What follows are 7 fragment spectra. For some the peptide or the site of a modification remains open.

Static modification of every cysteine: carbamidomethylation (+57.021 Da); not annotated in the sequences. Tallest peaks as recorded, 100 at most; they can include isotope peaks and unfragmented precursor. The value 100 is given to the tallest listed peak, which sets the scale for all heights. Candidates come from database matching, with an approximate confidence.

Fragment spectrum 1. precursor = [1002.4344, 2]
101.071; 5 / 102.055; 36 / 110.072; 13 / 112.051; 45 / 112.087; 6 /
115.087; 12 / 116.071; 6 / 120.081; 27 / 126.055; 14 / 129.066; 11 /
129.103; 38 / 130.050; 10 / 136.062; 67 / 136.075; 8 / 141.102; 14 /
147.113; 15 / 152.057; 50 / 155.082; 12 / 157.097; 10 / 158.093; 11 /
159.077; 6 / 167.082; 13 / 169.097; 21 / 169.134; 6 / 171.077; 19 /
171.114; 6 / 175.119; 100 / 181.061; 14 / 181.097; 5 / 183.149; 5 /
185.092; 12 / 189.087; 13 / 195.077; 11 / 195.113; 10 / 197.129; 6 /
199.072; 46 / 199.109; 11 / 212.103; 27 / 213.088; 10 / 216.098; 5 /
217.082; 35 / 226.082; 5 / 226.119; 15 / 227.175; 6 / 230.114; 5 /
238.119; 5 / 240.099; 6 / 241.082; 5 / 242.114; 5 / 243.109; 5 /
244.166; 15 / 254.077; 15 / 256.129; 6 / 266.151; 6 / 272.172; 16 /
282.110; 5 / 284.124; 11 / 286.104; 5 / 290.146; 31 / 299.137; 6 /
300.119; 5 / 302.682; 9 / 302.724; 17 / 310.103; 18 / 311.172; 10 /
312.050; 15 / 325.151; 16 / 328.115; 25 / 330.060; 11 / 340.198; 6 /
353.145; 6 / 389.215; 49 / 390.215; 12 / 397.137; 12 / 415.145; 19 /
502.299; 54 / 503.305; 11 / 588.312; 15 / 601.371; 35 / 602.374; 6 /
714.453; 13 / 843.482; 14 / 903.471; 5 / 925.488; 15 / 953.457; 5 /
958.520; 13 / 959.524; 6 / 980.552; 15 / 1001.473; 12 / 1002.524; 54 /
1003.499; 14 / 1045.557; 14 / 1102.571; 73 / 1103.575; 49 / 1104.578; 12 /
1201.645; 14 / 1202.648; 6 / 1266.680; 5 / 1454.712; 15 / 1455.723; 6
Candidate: unknown

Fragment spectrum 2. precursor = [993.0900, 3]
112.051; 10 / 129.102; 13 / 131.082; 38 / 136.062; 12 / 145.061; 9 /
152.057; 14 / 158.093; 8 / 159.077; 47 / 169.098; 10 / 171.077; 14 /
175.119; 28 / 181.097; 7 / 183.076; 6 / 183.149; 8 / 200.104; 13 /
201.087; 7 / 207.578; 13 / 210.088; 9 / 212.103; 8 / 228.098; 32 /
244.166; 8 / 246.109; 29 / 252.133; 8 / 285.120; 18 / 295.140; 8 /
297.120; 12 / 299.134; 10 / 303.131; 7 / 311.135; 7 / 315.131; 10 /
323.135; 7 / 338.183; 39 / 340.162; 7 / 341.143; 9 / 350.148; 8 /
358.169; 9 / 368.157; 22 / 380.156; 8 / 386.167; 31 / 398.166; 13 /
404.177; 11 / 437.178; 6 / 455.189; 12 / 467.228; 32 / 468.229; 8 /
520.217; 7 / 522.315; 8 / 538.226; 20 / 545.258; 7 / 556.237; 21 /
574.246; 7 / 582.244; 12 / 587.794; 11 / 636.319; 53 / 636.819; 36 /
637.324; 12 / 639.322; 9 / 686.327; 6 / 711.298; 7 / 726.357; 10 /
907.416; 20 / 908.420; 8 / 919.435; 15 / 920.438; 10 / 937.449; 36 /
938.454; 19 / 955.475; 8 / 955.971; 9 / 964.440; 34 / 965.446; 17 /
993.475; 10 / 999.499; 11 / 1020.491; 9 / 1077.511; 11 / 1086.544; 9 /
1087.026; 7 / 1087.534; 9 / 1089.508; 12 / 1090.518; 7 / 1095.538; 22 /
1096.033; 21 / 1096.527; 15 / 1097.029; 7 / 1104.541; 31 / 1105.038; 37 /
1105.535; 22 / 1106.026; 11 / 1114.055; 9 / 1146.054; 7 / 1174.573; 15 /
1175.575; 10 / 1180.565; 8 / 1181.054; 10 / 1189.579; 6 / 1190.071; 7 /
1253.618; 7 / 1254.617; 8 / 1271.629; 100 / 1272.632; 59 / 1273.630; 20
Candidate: SASGTST(ph)PNSGSS(ph)RPATPPLGPVEDEYR 0.30 / SASGTST(ph)PNSGS(ph)SRPATPPLGPVEDEYR 0.25 / SASGTST(ph)PNSGSSRPAT(ph)PPLGPVEDEYR 0.15 / SASGTST(ph)PNS(ph)GSSRPATPPLGPVEDEYR 0.05
The fragments leave the site open.
Peak identities (top candidate): 1271.63 [y11], 1272.63 [y11 13C], 636.32 [y11(2+)], 159.08 [b2], 338.18 [y2], 131.08 [a2], 1105.04 [y21-H3PO4(2+) 13C], 636.82 [y11(2+) 13C], 964.44 [y8], 467.23 [y3], 228.10 [b3-H2O], 386.17 [b5-H2O], 1104.54 [y21-H3PO4(2+)], 246.11 [b3], 175.12 [y1], 1105.54 [y21-H3PO4(2+) 13C2], 907.42 [y7], 1273.63 [y11 13C2], 285.12 [b4-H2O], 965.45 [y8 13C], 1174.57 [y10], 637.32 [y11(2+) 13C2], 587.79 [y10(2+)], 404.18 [b5], 1106.03 [y21-H3PO4(2+) 13C3], 169.10 [PA internal], 1175.58 [y10 13C], 299.13 [PNS internal], 145.06 [SG internal], 955.97 [y18-H3PO4(2+) 13C], 158.09 [y1-NH3], 212.10 [PN internal], 955.48 [y18-H3PO4(2+)], 468.23 [y3 13C], 908.42 [y7 13C], 1254.62 [y11-H2O 13C], 1253.62 [y11-H2O], 711.30 [y5], 303.13 [b4], 574.25 [b7-H3PO4]

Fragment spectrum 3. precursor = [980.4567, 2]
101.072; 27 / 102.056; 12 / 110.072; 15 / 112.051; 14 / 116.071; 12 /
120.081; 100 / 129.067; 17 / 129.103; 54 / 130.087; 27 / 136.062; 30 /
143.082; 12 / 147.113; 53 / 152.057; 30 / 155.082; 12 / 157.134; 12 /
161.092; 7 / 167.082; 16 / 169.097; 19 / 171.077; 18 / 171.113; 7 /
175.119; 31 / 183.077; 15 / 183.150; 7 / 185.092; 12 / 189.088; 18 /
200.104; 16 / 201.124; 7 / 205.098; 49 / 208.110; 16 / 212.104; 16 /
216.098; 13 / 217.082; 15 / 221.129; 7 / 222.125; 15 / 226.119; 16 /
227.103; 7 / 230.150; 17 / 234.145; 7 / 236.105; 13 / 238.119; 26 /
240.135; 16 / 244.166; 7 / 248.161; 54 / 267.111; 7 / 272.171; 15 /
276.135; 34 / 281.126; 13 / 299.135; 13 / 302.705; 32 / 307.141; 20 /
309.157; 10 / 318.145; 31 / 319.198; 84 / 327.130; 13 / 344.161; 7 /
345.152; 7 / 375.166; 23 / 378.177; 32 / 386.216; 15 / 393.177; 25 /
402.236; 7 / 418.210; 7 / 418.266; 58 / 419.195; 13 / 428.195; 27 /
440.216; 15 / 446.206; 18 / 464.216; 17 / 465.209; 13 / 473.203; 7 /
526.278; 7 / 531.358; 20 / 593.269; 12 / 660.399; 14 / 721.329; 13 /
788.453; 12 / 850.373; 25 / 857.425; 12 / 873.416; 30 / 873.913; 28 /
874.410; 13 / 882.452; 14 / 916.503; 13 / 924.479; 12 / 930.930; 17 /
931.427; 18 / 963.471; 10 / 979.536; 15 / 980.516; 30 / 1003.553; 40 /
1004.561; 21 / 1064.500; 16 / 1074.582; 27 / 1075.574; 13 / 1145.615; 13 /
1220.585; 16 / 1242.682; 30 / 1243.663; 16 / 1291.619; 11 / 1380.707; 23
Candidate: STFGASS(ph)PAASQQEIVATK 0.80 / STFGAS(ph)SPAASQQEIVATK 0.15
The fragments leave the site open.
Peak identities (top candidate): 120.08 [immonium F], 319.20 [y3], 418.27 [y4], 129.10 [y1-H2O], 248.16 [y2], 147.11 [y1], 1003.55 [y9], 276.14 [FGA internal], 318.15 [b3-H2O], 1242.68 [y12], 1074.58 [y10], 130.09 [y1-NH3], 101.07 [immonium Q], 393.18 [b4], 375.17 [b4-H2O], 1004.56 [y9 13C], 531.36 [y5], 171.08 [b2-H2O], 446.21 [b5-H2O], 189.09 [b2], 464.22 [b5], 230.15 [y2-H2O], 240.14 [PAA internal], 660.40 [y6], 1145.62 [y11], 916.50 [y8], 1075.57 [y10 13C], 216.10 [GAS internal], 788.45 [y7], 102.06 [immonium E], 161.09 [a2], 344.16 [SQQ internal], 473.20 [SQQE internal]

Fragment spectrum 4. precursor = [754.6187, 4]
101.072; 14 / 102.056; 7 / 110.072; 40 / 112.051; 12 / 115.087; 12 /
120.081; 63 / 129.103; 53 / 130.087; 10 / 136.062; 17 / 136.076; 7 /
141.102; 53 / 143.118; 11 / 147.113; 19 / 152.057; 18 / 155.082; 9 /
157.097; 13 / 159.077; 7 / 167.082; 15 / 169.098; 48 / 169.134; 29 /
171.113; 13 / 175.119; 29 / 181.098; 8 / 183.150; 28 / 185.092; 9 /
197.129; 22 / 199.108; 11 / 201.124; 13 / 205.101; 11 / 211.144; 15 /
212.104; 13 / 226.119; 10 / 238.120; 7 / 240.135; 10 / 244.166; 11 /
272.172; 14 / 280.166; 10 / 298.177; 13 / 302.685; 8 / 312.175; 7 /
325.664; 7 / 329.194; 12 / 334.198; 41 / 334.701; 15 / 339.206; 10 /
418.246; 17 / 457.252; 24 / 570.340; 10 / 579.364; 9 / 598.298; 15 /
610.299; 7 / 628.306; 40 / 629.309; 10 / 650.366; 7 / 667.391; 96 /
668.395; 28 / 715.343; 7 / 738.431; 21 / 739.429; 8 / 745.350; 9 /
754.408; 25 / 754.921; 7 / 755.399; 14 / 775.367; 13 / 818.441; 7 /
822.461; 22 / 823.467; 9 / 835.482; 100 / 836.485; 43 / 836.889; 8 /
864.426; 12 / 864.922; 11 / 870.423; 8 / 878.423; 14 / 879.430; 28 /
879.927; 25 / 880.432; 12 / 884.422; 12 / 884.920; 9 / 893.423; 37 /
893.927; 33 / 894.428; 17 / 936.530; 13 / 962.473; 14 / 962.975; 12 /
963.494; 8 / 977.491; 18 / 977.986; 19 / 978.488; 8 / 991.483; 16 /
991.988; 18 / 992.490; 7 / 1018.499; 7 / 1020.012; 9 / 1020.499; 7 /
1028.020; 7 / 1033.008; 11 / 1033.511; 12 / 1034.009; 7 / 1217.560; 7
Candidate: S(ph)SRVTDFPTEDDRPSLPVTPAPIQGPR 0.50 / SS(ph)RVTDFPTEDDRPSLPVTPAPIQGPR 0.25 / SSRVT(ph)DFPTEDDRPSLPVTPAPIQGPR 0.20
The fragments leave the site open.
Peak identities (top candidate): 835.48 [y8], 667.39 [y6], 120.08 [immonium F], 836.49 [y8 13C], 334.20 [y6(2+)], 628.31 [b6-H3PO4], 893.42 [b16-H3PO4(2+)], 893.93 [b16-H3PO4(2+) 13C], 175.12 [y1], 668.40 [y6 13C], 457.25 [y4], 738.43 [y7], 991.99 [b18-H3PO4(2+) 13C], 894.43 [b16-H3PO4(2+) 13C2], 418.25 [y8(2+)], 991.48 [b18-H3PO4(2+)], 334.70 [y6(2+) 13C], 272.17 [y2], 101.07 [immonium Q], 298.18 [PSL internal], 936.53 [y9], 329.19 [y3], 629.31 [b6-H3PO4 13C], 280.17 [PSL-H2O internal], 339.21 [PIQ internal], 570.34 [y5], 739.43 [y7 13C], 836.89 [b15-H3PO4(2+)], 102.06 [immonium E], 650.37 [y6-NH3], 992.49 [b18-H3PO4(2+) 13C2]

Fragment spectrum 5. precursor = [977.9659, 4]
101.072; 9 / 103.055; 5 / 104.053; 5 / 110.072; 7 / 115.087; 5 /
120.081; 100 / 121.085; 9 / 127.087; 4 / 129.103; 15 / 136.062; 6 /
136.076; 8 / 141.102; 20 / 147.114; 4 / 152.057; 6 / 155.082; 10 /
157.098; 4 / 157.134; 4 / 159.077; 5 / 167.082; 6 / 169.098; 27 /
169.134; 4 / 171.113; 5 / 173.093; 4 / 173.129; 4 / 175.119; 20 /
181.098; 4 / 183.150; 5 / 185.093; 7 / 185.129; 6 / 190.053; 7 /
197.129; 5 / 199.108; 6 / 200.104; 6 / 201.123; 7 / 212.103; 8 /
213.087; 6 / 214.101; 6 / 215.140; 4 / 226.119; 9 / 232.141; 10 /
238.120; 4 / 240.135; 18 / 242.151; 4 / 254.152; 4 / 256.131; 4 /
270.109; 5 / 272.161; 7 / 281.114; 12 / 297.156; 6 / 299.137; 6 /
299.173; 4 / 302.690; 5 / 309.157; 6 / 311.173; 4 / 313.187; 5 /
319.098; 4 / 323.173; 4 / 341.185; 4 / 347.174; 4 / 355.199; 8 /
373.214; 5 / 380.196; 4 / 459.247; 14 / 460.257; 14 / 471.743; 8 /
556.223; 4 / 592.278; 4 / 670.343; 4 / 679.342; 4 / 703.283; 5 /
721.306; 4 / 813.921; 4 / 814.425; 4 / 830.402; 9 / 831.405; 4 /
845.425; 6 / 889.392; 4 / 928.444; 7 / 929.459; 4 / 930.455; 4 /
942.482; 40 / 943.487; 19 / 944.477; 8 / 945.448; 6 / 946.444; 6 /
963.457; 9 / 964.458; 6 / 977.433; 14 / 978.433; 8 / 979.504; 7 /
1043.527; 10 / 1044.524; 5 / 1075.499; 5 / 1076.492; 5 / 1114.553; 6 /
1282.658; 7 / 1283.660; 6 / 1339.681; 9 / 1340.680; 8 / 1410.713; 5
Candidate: no peptide assigned

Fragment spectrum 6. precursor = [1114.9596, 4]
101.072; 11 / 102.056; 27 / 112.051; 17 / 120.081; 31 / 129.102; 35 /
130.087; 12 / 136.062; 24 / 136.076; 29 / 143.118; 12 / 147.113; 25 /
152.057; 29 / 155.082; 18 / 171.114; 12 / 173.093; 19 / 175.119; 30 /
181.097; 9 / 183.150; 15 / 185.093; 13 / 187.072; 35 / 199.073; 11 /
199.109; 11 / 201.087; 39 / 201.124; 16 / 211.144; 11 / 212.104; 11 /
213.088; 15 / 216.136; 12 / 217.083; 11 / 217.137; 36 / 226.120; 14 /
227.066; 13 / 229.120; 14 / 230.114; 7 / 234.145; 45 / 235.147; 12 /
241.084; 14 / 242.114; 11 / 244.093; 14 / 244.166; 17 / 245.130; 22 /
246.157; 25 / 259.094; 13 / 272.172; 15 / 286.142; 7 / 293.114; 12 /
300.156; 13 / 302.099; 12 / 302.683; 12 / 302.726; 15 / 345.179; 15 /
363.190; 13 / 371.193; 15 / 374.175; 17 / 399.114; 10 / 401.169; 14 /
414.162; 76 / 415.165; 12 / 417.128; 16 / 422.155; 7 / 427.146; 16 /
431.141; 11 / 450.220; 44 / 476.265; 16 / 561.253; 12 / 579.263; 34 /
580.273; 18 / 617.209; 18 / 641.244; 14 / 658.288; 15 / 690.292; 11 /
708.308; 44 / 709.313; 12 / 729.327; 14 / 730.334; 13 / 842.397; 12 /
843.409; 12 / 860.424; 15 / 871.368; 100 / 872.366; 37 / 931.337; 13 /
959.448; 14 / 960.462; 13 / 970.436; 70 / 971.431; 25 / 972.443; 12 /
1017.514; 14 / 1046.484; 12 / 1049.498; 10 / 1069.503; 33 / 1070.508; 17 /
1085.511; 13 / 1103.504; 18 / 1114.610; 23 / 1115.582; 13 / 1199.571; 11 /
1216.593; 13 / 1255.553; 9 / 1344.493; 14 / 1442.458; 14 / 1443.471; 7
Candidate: unknown

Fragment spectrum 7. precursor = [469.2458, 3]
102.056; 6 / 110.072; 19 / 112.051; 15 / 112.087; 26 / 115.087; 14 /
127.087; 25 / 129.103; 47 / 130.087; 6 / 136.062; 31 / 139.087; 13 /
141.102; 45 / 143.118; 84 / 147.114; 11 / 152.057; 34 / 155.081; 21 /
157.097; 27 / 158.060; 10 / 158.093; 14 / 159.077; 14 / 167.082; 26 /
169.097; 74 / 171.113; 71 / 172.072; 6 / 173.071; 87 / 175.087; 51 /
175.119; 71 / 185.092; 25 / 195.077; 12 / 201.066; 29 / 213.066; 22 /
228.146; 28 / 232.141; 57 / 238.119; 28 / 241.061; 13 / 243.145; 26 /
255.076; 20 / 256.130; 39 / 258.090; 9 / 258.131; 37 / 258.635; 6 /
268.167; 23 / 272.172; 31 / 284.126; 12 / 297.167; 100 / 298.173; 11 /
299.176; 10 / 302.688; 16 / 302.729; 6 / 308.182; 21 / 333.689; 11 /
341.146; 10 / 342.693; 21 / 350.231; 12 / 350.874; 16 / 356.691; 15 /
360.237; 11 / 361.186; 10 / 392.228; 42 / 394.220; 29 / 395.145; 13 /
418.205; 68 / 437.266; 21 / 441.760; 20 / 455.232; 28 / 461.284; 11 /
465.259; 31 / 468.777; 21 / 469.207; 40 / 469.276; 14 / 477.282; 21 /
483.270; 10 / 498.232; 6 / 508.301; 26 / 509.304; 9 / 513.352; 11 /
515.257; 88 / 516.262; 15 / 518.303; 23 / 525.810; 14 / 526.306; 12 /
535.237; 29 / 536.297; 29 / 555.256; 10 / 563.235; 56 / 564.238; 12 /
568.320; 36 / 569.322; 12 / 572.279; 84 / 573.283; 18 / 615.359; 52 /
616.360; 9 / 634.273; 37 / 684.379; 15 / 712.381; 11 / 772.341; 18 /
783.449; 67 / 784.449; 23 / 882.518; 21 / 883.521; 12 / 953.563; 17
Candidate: VASPAVVS(ph)PGTGKR 0.99
Molecular formula: C57H101N18O21P | Bond coverage: 6 of 13
Peak identities: 143.12 [a2], 171.11 [b2], 175.12 [y1], 783.45 [y8-H3PO4], 615.36 [y6], 392.23 [y8-H3PO4(2+)], 256.13 [ASP internal], 238.12 [ASP-H2O internal], 112.09 [immonium R-NH3], 784.45 [y8-H3PO4 13C], 518.30 [y5], 268.17 [PAV internal], 308.18 [y6(2+)], 342.69 [y7-H3PO4(2+)], 882.52 [y9-H3PO4], 477.28 [y10-H3PO4(2+)], 441.76 [y9-H3PO4(2+)], 684.38 [y7-H3PO4], 525.81 [y11-H3PO4(2+)], 158.09 [y1-NH3], 526.31 [y11-H3PO4(2+) 13C], 883.52 [y9-H3PO4 13C], 360.24 [y3], 461.28 [y4], 616.36 [y6 13C]

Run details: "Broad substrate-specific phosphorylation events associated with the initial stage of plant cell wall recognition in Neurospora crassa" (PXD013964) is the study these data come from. Sample: Neurospora crassa. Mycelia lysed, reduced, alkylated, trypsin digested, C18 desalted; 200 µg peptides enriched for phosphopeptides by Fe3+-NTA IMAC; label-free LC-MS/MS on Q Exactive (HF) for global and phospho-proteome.